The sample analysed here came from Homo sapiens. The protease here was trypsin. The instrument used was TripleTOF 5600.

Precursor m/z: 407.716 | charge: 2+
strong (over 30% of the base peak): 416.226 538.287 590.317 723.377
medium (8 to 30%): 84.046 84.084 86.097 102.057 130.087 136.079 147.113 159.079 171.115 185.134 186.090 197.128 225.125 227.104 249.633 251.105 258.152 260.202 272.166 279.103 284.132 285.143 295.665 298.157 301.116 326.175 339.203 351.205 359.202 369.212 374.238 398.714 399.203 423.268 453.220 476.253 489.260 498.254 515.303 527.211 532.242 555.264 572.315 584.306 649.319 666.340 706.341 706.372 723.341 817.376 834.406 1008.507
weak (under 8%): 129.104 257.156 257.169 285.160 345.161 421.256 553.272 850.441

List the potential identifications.
#1 (-17.03)-QLTDNLK - 99%

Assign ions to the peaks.
a1	84.046
imm L/I	86.097
y1-H2O	129.104
y1-NH3	130.087
y1	147.113
a2	197.128
b2	225.125
y2	260.202
y5++	295.665
b3	326.175
y3	374.238
prec-H2O++	398.714
prec-NH3++	399.203
y4	489.260
y5-H2O	572.315
y5	590.317

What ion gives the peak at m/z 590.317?
The m/z 590.317 peak is y5, meaning the last 5 residues (TDNLK), charge 1+.

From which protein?
CD109 antigen (CD109, Q6YHK3), residues 944 to 950.

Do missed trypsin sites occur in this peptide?
No missed sites.